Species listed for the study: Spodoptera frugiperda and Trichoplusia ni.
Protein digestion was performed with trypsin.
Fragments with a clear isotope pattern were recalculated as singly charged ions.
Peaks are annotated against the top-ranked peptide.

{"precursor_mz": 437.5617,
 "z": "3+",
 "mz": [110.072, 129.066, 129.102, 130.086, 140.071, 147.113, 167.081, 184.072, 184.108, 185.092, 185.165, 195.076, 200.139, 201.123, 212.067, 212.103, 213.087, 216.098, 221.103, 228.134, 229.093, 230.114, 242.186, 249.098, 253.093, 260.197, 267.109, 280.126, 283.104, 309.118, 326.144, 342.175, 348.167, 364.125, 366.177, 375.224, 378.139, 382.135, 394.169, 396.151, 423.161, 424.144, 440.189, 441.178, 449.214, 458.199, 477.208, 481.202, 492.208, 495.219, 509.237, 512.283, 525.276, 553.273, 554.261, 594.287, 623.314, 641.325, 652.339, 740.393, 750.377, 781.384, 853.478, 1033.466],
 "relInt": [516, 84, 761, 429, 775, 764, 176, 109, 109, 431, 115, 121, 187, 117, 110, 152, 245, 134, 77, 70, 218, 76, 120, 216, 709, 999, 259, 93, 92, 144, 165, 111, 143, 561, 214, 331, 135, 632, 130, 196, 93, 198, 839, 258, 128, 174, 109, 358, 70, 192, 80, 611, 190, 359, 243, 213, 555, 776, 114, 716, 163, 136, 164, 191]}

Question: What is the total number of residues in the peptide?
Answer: Length: 11 residues.

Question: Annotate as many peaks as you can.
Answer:
| m/z | ion |
|---|---|
| 147.113 | y(1) +K |
| 260.197 | y(2) +L |
| 375.224 | y(3) +D |
| 512.283 | y(4) +H |
| 641.325 | y(5) +E |
| 740.393 | y(6) +V |
| 853.478 | y(7) +L |
| 230.114 | b(2) +QT |
| 458.199 | b(4) +NN |
| 129.102 | y(1)-H2O |
| 130.086 | y(1)-NH3 |
| 242.186 | y(2)-H2O |
| 623.314 | y(5)-H2O |
| 212.103 | b(2)-H2O |
| 213.087 | b(2)-NH3 |
| 326.144 | b(3)-H2O |
| 440.189 | b(4)-H2O |
| 553.273 | b(5)-H2O |
| 554.261 | b(5)-NH3 |
| 652.339 | b(6)-H2O |
| 781.384 | b(7)-H2O |
| 1033.466 | b(9)-H2O |
| 200.139 | internal NL-CO |
| 216.098 | internal TN |
| 228.134 | internal NL |
| 229.093 | internal NN |
| 249.098 | internal EH-H2O |
| 253.093 | internal HD |
| 267.109 | internal EH |
| 342.175 | internal NNL |
| 348.167 | internal VEH-H2O |
| 364.125 | internal EHD-H2O |
| 366.177 | internal VEH |
| 382.135 | internal EHD |
| 481.202 | internal VEHD |
| 495.219 | internal EHDL |
| 110.072 | immonium H |

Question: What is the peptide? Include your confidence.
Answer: QTNNLVEHDLK
Confidence: almost certain

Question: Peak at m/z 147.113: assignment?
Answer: The signal at m/z 147.113 corresponds to y(1), namely the last residue (K), charge 1+.